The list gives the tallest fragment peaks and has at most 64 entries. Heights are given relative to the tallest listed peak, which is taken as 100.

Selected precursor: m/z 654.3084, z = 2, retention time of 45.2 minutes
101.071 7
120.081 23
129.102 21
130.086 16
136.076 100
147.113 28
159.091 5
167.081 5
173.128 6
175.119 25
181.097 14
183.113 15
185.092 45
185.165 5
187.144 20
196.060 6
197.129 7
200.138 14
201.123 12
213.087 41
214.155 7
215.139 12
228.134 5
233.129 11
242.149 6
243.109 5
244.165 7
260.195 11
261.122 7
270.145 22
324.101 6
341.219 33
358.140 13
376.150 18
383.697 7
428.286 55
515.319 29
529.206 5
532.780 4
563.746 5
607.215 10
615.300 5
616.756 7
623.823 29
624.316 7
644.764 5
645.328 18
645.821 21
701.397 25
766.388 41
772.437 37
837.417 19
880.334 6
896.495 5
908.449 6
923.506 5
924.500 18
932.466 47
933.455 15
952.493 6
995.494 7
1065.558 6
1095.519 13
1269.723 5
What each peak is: 147.113: y1, 260.195: y2, 428.286: y4, 515.319: y5, 701.397: y6, 772.437: y7, 932.466: y8, 1095.519: y9, 213.087: b2, 376.150: b3, 607.215: b5, 880.334: b7, 129.102: y1-18, 130.086: y1-17, 358.140: b3-18, 185.092: a2, 233.129: internal-PY-28, 261.122: internal-PY, 324.101: internal-YC(cam), 136.076: Y immonium, 159.091: W immonium
Top hit: DPYC(cam)AWSPAIK
Confidence: very strong
Modified residues: carbamidomethylation on C4; Formula: C60H86N14O17S; Theoretical neutral mass: 1306.6016 Da; Mass error: +0.5 ppm; Matched intensity: 52%; Cleavages seen: 8 of 10; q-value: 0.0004; Protein: Semaphorin-4D (Sema4d, O09126); Protein positions: 517-527; Protein's organism: Mus musculus; Observed mass: 1306.602 Da; Residues whose order the peaks leave open: D1-P2, P8-A9

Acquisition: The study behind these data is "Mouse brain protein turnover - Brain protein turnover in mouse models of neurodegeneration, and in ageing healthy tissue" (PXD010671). The material is from Mus musculus. Sample conditions: medium: heavy lysine (13C6-lysine) diet. The peptides come from proteins digested with trypsin. The instrument in this experiment was Q Exactive; ions were fragmented by HCD.